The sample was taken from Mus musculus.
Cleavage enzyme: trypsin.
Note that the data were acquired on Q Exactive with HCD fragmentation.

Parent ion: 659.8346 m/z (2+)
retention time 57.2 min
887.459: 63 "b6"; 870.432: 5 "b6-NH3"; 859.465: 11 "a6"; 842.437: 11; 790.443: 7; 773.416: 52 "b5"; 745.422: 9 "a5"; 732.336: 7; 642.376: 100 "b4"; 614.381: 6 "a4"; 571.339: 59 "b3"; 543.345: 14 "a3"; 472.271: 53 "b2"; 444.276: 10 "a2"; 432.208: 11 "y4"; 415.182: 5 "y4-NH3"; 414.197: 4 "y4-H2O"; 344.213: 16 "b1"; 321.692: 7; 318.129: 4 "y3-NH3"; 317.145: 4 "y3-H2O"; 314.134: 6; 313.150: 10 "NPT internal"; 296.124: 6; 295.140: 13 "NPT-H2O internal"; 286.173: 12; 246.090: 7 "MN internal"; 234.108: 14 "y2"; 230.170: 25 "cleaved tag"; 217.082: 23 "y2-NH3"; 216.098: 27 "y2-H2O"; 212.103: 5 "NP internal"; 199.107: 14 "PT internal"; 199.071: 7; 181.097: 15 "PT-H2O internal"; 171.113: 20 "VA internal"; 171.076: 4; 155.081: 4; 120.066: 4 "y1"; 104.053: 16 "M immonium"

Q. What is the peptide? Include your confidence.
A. {"(tmt)-NQVAMNPTNT": 0.99}

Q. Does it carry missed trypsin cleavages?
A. It has none.

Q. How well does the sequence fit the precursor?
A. Theoretical m/z = 659.8348, thus error = -0.3 ppm.

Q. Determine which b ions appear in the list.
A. b1, b2, b3, b4, b5 and b6.